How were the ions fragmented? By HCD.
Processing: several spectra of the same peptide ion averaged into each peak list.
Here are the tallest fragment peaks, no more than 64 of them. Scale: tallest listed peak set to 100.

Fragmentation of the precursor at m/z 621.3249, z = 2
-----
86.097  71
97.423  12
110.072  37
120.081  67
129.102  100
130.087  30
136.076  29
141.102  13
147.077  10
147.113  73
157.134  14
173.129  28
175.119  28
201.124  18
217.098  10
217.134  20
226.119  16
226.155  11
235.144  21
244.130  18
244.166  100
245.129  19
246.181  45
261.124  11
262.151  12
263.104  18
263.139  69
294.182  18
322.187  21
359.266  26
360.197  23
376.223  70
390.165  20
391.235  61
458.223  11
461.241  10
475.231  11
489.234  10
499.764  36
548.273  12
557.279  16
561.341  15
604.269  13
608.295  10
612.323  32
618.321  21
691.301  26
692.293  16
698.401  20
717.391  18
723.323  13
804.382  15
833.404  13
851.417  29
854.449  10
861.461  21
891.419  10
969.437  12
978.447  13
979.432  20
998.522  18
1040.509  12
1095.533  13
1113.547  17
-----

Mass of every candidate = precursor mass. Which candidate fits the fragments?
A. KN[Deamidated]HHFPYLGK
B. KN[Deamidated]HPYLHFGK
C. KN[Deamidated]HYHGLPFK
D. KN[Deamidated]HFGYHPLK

Option C.

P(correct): 99%
Identified fragments: 129.102 (y1-18), 147.113 (y1), 86.097 (immonium L/I), 120.081 (immonium F), 391.235 (y3), 110.072 (immonium H), 499.764 (y8^2+), 612.323 (precursor-18^2+), 130.087 (y1-17), 851.417 (b7), 136.076 (immonium Y), 861.461 (y7), 217.134 (int. PF-28), 698.401 (y6), 245.129 (int. PF), 244.130 (b2), 998.522 (y8), 294.182 (y2), 1113.547 (y9), 226.119 (b2-18), 557.279 (y9^2+), 561.341 (y5), 833.404 (b7-18), 1095.533 (b9), 548.273 (b9^2+)